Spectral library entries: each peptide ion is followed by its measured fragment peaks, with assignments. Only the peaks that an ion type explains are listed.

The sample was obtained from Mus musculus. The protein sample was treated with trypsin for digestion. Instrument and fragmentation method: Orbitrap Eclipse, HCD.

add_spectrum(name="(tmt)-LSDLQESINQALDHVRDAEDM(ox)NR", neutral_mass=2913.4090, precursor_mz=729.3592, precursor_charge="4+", mz=[110.071,158.092,173.128,175.119,201.123,228.134,230.170,240.097,242.150,243.109,253.093,258.108,272.135,289.162,314.146,315.259,343.254,372.199,430.286,436.197,487.225,527.302,545.313,597.784,629.783,630.402,658.397,687.304,711.840,743.839,747.358,751.303,758.461,779.357,786.456,802.332,811.387,834.874,843.383,868.408,887.503,891.898,898.474,900.408,900.909,915.497,974.535,984.519,1002.530], intensity=[5,2,6,10,2,2,11,2,2,6,2,3,3,4,4,3,8,22,6,7,4,2,100,25,11,4,44,8,7,3,9,2,5,5,30,3,5,3,2,15,3,2,2,5,7,15,3,14,14], ann=["imm H","y1-NH3+","internal-SI-CO","y1+","internal-SI","internal-IN","whole tag","internal-QE-H2O","internal-LQ","internal-NQ","internal-DH","internal-QE","y2-NH3+","y2+","internal-NQA","a1+","b1+","y3-CH4SO+","b2+","y3+","y4-CH4SO+","b3-H2O+","b3+","y10-CH4SO++","y10++","a4+","b4+","y6-CH4SO+","y12-CH4SO++","y12++","y13-CH4SO++","y6+","a5+","y13++","b5+","y7-CH4SO+","y14-CH4SO++","y14-NH3++","y14++","y15-CH4SO++","a6+","y15-NH3++","b6-NH3+","y15++","y15++ isotope","b6+","a7+","b7-H2O+","b7+"])
Assignment confidence: 0.99

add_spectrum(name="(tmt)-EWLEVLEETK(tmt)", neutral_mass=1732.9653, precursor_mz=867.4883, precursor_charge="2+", mz=[159.092,230.170,331.218,359.213,376.276,477.323,517.296,545.292,606.365,630.381,658.377,735.409,759.422,787.419,848.494,886.488,887.489,947.564,1076.606,1128.621,1189.690], intensity=[5,100,21,37,39,9,6,17,6,4,12,6,3,23,6,10,11,4,3,3,3], ann=["imm W","whole tag","a1+","b1+","y1+","y2+","a2+","b2+","y3+","a3+","b3+","y4+","a4+","b4+","y5+","b5+","b5+ isotope","y6+","y7+","b7+","y8+"])
Assignment confidence: 0.99

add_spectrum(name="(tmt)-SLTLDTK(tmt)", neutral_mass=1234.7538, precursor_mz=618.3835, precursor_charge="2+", mz=[187.144,215.139,230.170,289.207,317.202,330.165,376.275,402.291,412.276,430.286,459.313,477.323,503.338,513.323,531.333,574.339,592.349,609.379,616.422,626.407,644.417,705.433,741.434,759.444,788.471,806.481,832.497,860.491,919.564], intensity=[2,2,100,15,41,1,24,14,4,27,2,64,6,5,28,2,20,4,4,4,11,11,3,45,1,15,2,5,8], ann=["internal-LT-CO","internal-LT","whole tag","a1+","b1+","internal-TLD","y1+","a2+","b2-H2O+","b2+","y2-H2O+","y2+","a3+","b3-H2O+","b3+","y3-H2O+","y3+","precursor-H2O++","a4+","b4-H2O+","b4+","y4+","b5-H2O+","b5+","y5-H2O+","y5+","a6+","b6+","y6+"])
Assignment confidence: 0.99

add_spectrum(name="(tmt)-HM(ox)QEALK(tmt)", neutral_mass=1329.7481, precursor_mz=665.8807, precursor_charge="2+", mz=[110.071,230.170,329.146,339.234,367.229,376.276,450.266,489.360,514.265,560.397,578.325,633.882,671.429,689.440,707.368,771.366,778.405,799.487,800.472,817.498,842.403,891.488,900.535,964.533], intensity=[5,100,2,66,34,32,13,16,2,22,9,66,2,12,19,2,16,4,14,13,2,9,35,1], ann=["imm H","whole tag","internal-QEA","a1+","b1+","y1+","b2-CH4SO+","y2+","b2+","y3+","b3-CH4SO+","precursor-CH4SO++","y4-H2O+","y4+","b4-CH4SO+","b4+","b5-CH4SO+","y5-H2O+","y5-NH3+","y5+","b5+","b6-CH4SO+","y6-CH4SO+","y6+"])
Assignment confidence: 0.99

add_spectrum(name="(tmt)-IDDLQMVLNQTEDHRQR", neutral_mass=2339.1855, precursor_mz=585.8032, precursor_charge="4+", mz=[110.071,112.087,157.108,158.092,175.119,185.165,203.121,213.160,228.134,230.170,231.116,243.109,286.151,290.159,294.167,298.672,303.177,315.259,343.254,356.188,422.226,442.252,458.281,471.231,526.255,526.750,535.260,573.308,579.311,583.276,583.771,592.282,596.337,639.818,640.315,648.824,658.397,686.392,689.352,689.850,694.338,698.358,711.364,754.873,755.371,763.878,764.379,786.455,814.450,819.395,823.380,917.495,924.428,928.464,945.490,1052.486,1166.529], intensity=[2,1,1,1,10,3,8,1,3,8,4,4,1,3,2,20,5,3,5,1,1,3,13,2,1,2,2,100,9,2,5,9,15,4,5,15,3,26,2,3,3,9,1,2,3,8,8,6,32,2,3,2,4,2,8,2,2], ann=["imm H","imm R-NH3","y1-H2O+","y1-NH3+","y1+","internal-VL-CO","internal-MV-CO","internal-VL","internal-LN","whole tag","internal-MV","internal-NQ","y2-NH3+","y4-NH3++","internal-HR","y4++","y2+","a1+","b1+","y5++","internal-HRQ","y3-NH3+","b2+","y7++","y8-H2O++","y8-NH3++","y8++","b3+","y4-NH3+","y9-H2O++","y9-NH3++","y9++","y4+","y10-H2O++","y10-NH3++","y10++","a4+","b4+","y11-H2O++","y11-NH3++","y5-NH3+","y11++","y5+","y12-H2O++","y12-NH3++","y12++","y12++ isotope","a5+","b5+","y13-NH3++","y6-NH3+","a6+","y7-NH3+","b6-NH3+","b6+","y8-NH3+","y9-NH3+"])
Assignment confidence: 0.99